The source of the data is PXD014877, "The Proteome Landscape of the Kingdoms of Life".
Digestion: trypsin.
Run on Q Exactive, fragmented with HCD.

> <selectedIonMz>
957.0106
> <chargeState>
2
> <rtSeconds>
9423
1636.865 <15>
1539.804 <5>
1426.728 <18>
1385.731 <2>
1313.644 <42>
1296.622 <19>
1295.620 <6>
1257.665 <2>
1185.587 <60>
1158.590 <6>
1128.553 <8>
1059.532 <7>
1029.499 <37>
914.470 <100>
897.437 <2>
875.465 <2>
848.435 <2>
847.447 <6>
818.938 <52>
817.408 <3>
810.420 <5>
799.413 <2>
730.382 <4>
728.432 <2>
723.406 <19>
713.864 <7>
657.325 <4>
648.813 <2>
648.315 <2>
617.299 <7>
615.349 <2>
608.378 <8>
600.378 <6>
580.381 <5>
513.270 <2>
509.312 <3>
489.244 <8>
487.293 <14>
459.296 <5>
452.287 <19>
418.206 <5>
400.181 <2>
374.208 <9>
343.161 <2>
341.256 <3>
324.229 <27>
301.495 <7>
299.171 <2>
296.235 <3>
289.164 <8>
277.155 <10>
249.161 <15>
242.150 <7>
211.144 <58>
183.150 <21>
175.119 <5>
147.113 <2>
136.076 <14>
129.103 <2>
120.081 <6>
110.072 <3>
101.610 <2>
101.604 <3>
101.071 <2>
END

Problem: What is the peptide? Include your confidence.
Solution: YIPLIQGVDPSLQAENR
Probability correct: 99%

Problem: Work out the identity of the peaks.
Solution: 101.071: imm(Q), 136.076: imm(Y), 175.119: y1, 183.150: internal IP-CO, 211.144: internal IP, 242.150: internal IQ, 249.161: a2, 277.155: b2, 289.164: y2, 299.171: internal IQG, 324.229: internal IPL, 374.208: b3, 400.181: internal QGVD, 418.206: y3, 452.287: internal PLIQ, 459.296: a4, 487.293: b4, 489.244: y4, 509.312: internal PLIQG, 600.378: b5, 608.378: internal PLIQGV, 617.299: y5, 648.315: y12-H2O²⁺, 648.813: y12-NH3²⁺, 657.325: y12²⁺, 713.864: y13²⁺, 728.432: b6, 730.382: y6, 799.413: y7-H2O, 810.420: y15-NH3²⁺, 817.408: y7, 818.938: y15²⁺, 875.465: y16²⁺, 897.437: y8-NH3, 914.470: y8, 1029.499: y9, 1128.553: y10, 1185.587: y11, 1295.620: y12-H2O, 1296.622: y12-NH3, 1313.644: y12, 1426.728: y13, 1539.804: y14, 1636.865: y15

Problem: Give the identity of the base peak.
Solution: m/z: 914.470 | Ion: y8 | Description: the last 8 residues (PSLQAENR), charge 1+

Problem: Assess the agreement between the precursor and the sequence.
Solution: m/z (calc) = 957.0100; error = +0.6 ppm.

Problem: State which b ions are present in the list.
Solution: b2, b3, b4, b5 and b6.